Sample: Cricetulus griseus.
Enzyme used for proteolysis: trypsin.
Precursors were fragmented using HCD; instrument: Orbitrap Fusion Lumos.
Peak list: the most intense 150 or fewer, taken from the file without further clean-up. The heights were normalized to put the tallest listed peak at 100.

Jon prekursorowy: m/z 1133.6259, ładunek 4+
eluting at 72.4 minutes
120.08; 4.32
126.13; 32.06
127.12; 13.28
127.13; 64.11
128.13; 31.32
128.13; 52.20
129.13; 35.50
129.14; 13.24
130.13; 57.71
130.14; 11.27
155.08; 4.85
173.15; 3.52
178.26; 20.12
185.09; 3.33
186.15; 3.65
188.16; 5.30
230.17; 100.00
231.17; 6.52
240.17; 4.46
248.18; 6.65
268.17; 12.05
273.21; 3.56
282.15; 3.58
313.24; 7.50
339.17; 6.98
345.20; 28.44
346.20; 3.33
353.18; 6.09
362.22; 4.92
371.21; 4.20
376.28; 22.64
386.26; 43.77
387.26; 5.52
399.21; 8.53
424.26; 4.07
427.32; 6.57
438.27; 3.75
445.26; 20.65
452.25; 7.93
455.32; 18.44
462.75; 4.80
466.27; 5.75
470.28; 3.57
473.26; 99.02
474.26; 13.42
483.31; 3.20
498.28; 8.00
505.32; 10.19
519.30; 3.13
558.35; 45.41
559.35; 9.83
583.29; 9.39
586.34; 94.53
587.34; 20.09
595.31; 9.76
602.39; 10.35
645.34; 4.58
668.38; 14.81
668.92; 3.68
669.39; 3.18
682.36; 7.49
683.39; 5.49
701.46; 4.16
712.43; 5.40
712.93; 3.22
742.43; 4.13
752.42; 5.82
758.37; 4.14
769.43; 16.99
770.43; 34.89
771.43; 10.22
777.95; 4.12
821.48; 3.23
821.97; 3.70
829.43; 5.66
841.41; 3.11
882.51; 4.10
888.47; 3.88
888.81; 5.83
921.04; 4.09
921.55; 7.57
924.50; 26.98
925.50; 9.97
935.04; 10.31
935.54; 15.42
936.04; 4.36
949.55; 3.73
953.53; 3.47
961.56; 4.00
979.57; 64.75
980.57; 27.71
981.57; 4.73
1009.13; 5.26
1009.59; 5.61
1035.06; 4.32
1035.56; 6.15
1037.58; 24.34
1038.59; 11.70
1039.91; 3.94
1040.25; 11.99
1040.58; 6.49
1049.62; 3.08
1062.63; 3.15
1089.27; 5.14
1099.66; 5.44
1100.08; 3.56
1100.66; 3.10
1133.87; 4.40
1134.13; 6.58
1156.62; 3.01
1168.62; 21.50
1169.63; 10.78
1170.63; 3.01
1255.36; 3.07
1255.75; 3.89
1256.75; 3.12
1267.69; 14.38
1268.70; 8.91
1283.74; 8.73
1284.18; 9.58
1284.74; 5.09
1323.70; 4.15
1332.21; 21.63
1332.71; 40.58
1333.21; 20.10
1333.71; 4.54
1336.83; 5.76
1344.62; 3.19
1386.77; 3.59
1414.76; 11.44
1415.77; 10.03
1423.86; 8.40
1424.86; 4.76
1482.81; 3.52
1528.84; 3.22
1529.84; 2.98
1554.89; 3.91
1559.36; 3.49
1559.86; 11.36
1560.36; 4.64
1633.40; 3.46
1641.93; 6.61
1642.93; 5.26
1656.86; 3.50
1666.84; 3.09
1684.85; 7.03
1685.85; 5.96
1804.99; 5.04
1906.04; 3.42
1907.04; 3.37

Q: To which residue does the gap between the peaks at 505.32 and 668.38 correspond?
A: The two peaks differ by 163.06; this matches tyrosine (Y), residue mass 163.06.

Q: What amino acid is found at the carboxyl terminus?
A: Residue: lysine (K).

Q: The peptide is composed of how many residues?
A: 32 residues long.

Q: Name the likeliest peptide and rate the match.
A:
1. [TMT6plex]-DQIPSPGLMVFPK[TMT6plex]PPSALEYTYSMSK[TMT6plex]PLTYEK[TMT6plex] | 0.99

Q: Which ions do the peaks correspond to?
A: 120.08 (F immonium); 126.13 (reporter ion); 127.12 (reporter ion); 127.13 (reporter ion); 128.13 (reporter ion); 128.13 (reporter ion); 129.13 (reporter ion); 129.14 (reporter ion); 130.13 (reporter ion); 130.14 (reporter ion); 155.08 (int. PG); 185.09 (int. PS); 230.17 (tag ion); 231.17 (tag ion iso1); 268.17 (int. PGL); 282.15 (int. PSP); 339.17 (int. PSPG); 345.20 (b1); 346.20 (b1 iso1); 353.18 (int. PPSA); 376.28 (y1); 399.21 (int. PGLM); 427.32 (int. PK[TMT6plex]-CO); 445.26 (a2); 452.25 (int. PSPGL); 455.32 (int. PK[TMT6plex]); 466.27 (int. PPSAL); 473.26 (b2); 474.26 (b2 iso1); 498.28 (int. PGLMV); 505.32 (y2); 558.35 (a3); 559.35 (a3 iso1); 583.29 (int. PSPGLM); 586.34 (b3); 587.34 (b3 iso1); 595.31 (int. PPSALE); 602.39 (int. FPK[TMT6plex]); 645.34 (int. PGLMVF); 668.38 (y3); 668.92 (y7++); 669.39 (y3 iso1); 683.39 (b4); 701.46 (int. VFPK[TMT6plex]); 712.43 (y8++); 712.93 (y8++ iso1); 742.43 (a5); 752.42 (b5-H2O); 769.43 (y4); 770.43 (b5); 771.43 (b5 iso1); 777.95 (y9++); 821.48 (y10++); 821.97 (y10++ iso1); 882.51 (y5); 888.47 (y19+++); 888.81 (y19+++ iso1); 924.50 (b7); 925.50 (b7 iso1); 935.04 (b13++); 935.54 (b13++ iso1); 936.04 (b13++ iso2); 953.53 (y12++); 961.56 (y6-H2O); 979.57 (y6); 980.57 (y6 iso1); 981.57 (y6 iso2); 1009.59 (a8); 1035.06 (y13++); 1035.56 (y13++ iso1); 1037.58 (b8); 1038.59 (b8 iso1); 1039.91 (y21+++); 1040.25 (y21+++ iso1); 1040.58 (y21+++ iso2); 1168.62 (b9); 1169.63 (b9 iso1); 1170.63 (b9 iso2); 1267.69 (b10); 1268.70 (b10 iso1); 1332.21 (y19++); 1332.71 (y19++ iso1); 1333.21 (y19++ iso2); 1333.71 (y19++ iso3); 1336.83 (y7); 1386.77 (a11); 1414.76 (b11); 1415.77 (b11 iso1); 1423.86 (y8); 1424.86 (y8 iso1); 1554.89 (y9); 1559.36 (y21++); 1559.86 (y21++ iso1); 1560.36 (y21++ iso2); 1641.93 (y10); 1642.93 (y10 iso1); 1804.99 (y11); 1906.04 (y12); 1907.04 (y12 iso1)

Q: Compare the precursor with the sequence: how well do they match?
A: m/z (calc) = 1133.6224; error = +3.1 ppm.

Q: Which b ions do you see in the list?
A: b1, b2, b3, b4, b5, b7, b8, b9, b10, b11 and b13.

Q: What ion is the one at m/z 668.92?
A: You are looking at y7++ at m/z 668.92, which corresponds to the last 7 residues (KPLTYEK), charge 2+.

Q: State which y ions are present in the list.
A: y1, y2, y3, y4, y5, y6, y7, y8, y9, y10, y11, y12, y13, y19 and y21.